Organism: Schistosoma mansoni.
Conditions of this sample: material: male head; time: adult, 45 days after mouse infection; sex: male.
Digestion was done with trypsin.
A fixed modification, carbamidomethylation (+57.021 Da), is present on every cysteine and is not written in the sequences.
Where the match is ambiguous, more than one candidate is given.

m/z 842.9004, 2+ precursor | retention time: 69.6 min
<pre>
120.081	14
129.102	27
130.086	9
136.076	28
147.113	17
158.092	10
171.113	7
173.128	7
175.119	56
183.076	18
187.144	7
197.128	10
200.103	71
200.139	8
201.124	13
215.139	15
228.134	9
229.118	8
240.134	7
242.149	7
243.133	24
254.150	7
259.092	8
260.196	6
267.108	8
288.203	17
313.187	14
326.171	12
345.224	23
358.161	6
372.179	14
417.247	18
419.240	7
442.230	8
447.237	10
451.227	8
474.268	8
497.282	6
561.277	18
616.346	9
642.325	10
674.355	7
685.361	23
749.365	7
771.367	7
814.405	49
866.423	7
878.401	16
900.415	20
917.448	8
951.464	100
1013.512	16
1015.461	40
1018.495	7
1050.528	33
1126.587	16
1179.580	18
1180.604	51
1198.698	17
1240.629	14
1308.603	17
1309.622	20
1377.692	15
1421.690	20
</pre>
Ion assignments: 158.092 = y1-17; 175.119 = y1; 183.076 = b2-17; 200.103 = b2; 288.203 = y2; 313.187 = b3; 345.224 = y3; 358.161 = internal EEV; 372.179 = internal LEE; 442.230 = b4; 474.268 = y4; 685.361 = y6-64; 749.365 = y6; 814.405 = y7-64; 878.401 = y7; 951.464 = y8-64; 1015.461 = y8; 1050.528 = y9-64; 1179.580 = y10-64
Best candidate: AQLEEVHEQM(+15.99)EGLR (confident, 99%)
Modified residues: oxidation on M10; Molecular formula: C69H113N21O26S; Monoisotopic mass: 1683.7886 Da; Observed mass: 1683.786 Da; Order taken from the database: A1-Q2, E5-V6, Q9-M10